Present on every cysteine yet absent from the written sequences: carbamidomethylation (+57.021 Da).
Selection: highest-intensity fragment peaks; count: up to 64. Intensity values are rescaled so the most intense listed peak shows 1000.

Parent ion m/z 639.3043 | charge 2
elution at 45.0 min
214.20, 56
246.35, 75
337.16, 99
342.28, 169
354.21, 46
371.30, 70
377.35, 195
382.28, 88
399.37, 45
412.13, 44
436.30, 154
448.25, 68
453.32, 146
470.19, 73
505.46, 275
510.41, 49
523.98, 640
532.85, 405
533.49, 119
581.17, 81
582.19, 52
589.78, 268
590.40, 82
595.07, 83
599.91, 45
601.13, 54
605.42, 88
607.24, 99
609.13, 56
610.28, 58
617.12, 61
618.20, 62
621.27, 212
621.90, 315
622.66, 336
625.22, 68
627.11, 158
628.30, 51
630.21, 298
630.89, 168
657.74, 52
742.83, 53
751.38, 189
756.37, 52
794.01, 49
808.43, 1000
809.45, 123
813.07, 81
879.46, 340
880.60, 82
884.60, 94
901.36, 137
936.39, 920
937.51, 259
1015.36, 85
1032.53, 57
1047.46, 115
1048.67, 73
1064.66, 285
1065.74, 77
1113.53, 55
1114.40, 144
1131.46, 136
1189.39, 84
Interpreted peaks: 246.35 (y2 +VK) | 377.35 (y3 +M) | 448.25 (y4 +A) | 505.46 (y5 +G) | 751.38 (y7 +DM) | 808.43 (y8 +G) | 879.46 (y9 +A) | 936.39 (y10 +G) | 1064.66 (y11 +Q) | 532.85 (y11(2+)) | 589.78 (y12(2+) +N) | 214.20 (b2 +VN) | 342.28 (b3 +Q) | 399.37 (b4 +G) | 470.19 (b5 +A) | 901.36 (b10) | 1032.53 (b11 +M) | 1131.46 (b12 +V) | 1047.46 (y11-17) | 523.98 (y11-18(2+)) | 382.28 (b4-17) | 453.32 (b5-17) | 510.41 (b6-17) | 625.22 (b7-17) | 756.37 (b8-17) | 1015.36 (b11-17) | 1113.53 (b12-18) | 1114.40 (b12-17) | 371.30 (a4) | 630.21 (p-18(2+)) | 809.45 (y8+i) | 880.60 (y9+i) | 937.51 (y10+i) | 1065.74 (y11+i)
Matches:
#1 VNQGAGDMGAMVK - 0.99
Mods: none; Mass error: +2.9 ppm; Matched intensity: 70%; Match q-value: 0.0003; Residues whose order the peaks leave open: D7-M8

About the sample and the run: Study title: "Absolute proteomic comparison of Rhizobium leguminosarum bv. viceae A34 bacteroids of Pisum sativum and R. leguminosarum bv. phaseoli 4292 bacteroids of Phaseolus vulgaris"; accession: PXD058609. Experimental condition: material: root nodule bacteroids. Protein cleavage by trypsin. MS instrument: LTQ Orbitrap | fragmentation: CID. Fragment m/z values are accurate only to about 0.5.